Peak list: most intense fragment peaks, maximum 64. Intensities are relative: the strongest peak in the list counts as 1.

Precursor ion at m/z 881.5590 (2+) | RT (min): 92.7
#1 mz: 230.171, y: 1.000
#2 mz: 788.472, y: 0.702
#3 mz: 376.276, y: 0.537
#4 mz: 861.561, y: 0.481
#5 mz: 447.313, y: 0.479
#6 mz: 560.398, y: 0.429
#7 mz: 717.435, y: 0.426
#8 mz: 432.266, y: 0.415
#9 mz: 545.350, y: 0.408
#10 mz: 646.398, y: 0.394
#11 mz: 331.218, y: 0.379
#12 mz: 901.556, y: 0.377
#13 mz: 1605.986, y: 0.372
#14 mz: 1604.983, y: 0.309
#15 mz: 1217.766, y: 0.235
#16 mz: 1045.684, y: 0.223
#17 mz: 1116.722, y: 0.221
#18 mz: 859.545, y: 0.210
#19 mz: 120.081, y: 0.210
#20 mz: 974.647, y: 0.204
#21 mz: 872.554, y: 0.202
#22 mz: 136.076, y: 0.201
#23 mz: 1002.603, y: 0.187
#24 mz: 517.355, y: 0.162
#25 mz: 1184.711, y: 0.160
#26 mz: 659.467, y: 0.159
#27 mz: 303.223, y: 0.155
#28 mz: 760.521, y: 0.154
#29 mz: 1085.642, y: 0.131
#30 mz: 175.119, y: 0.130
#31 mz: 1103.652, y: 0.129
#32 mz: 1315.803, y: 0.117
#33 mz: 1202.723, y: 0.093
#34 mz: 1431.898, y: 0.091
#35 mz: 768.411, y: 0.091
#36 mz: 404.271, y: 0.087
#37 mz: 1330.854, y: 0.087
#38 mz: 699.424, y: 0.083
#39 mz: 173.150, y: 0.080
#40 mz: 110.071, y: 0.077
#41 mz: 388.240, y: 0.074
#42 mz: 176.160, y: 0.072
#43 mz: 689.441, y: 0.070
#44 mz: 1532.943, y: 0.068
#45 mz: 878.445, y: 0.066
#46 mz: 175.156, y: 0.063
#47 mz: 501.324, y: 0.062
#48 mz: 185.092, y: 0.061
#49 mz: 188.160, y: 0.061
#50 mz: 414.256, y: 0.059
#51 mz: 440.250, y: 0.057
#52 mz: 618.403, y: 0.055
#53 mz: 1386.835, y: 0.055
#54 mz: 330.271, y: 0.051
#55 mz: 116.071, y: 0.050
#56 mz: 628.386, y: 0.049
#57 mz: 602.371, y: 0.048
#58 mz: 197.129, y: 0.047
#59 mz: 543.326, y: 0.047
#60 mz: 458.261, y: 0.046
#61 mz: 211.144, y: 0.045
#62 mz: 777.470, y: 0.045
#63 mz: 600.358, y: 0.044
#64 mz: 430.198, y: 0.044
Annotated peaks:
ion	m/z
y1	376.276
y2	447.313
y3	560.398
y4	659.467
y5	760.521
y6	861.561
y7	974.647
y8	1045.684
y9	1116.722
y10	1217.766
y11	1330.854
y12	1431.898
b1	331.218
b2	432.266
b3	545.350
b4	646.398
b5	717.435
b6	788.472
b7	901.556
b8	1002.603
b9	1103.652
b10	1202.723
b11	1315.803
b12	1386.835
b2-H2O	414.256
b4-H2O	628.386
b5-H2O	699.424
b9-H2O	1085.642
b10-H2O	1184.711
a1	303.223
a2	404.271
a3	517.355
a4	618.403
a5	689.441
parent-H2O(2+)	872.554
tag ion	230.171
Shortlist:
1. (tmt)-TTLTAAITTVLAK(tmt) | 0.99
Mods: a TMT 6/10/11-plex tag on the N-terminus and a TMT 6/10/11-plex tag on K13
Molecular formula: C74[13C]8H146N16[15N]2O23
Calculated monoisotopic mass: 1761.1017 Da
Mass error: +1.0 ppm
Explained intensity: 77%
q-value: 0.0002
Organism: Synechococcus elongatus
Measured neutral mass: 1761.103 Da
Residues whose order the peaks leave open: none

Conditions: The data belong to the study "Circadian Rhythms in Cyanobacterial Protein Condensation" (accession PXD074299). Origin (species): Synechococcus elongatus PCC 7942 = FACHB-805. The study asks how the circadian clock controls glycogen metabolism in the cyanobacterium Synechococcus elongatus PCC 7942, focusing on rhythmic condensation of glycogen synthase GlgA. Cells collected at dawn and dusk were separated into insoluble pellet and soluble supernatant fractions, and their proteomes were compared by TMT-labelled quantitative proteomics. Conditions of this sample: strain: PCC 7942; time: dawn; extract: soluble supernatant fraction. Digest: trypsin. Fragment spectra were generated by HCD and measured on Orbitrap Fusion Lumos.